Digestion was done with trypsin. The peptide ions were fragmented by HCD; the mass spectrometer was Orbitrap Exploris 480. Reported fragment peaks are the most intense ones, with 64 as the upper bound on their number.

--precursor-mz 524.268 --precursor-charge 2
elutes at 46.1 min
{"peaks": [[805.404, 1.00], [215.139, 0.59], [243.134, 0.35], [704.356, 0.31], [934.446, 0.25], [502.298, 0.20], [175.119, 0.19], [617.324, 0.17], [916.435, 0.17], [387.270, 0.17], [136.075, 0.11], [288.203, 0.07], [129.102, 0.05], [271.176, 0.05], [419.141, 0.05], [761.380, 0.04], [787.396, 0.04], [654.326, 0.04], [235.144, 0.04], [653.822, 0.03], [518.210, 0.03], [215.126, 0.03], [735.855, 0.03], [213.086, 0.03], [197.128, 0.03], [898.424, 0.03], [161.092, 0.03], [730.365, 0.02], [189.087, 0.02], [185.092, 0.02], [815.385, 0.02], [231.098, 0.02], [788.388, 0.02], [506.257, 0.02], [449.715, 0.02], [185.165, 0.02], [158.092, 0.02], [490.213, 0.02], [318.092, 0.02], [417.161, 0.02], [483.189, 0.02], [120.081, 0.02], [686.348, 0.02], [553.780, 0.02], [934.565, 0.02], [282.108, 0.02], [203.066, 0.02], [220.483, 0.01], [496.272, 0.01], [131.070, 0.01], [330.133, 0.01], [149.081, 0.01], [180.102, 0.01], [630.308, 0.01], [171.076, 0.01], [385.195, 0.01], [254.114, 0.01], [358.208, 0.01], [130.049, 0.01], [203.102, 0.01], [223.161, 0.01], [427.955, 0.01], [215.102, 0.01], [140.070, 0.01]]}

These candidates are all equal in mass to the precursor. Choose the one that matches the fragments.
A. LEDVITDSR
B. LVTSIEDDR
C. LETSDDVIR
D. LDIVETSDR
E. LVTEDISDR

C
b and y ions that find a matching peak: 4 for A, 2 for B, 9 for C, 2 for D and 2 for E.

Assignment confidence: very strong
Ions assigned: y1-NH3 = 158.092, internal-TS-CO = 161.092, internal-TS-H2O = 171.076, y1 = 175.119, internal-TS = 189.087, internal-SD = 203.066, internal-ET-CO = 203.102, internal-ET-H2O = 213.086, internal-DV = 215.102, a2 = 215.139, internal-ET = 231.098, b2 = 243.134, y2-NH3 = 271.176, y2 = 288.203, internal-SDD = 318.092, y3 = 387.270, internal-SDDV = 417.161, internal-TSDD = 419.141, y4 = 502.298, y5 = 617.324, y6-H2O = 686.348, y6 = 704.356, y7-H2O = 787.396, y7 = 805.404, y8-H2O = 916.435, y8 = 934.446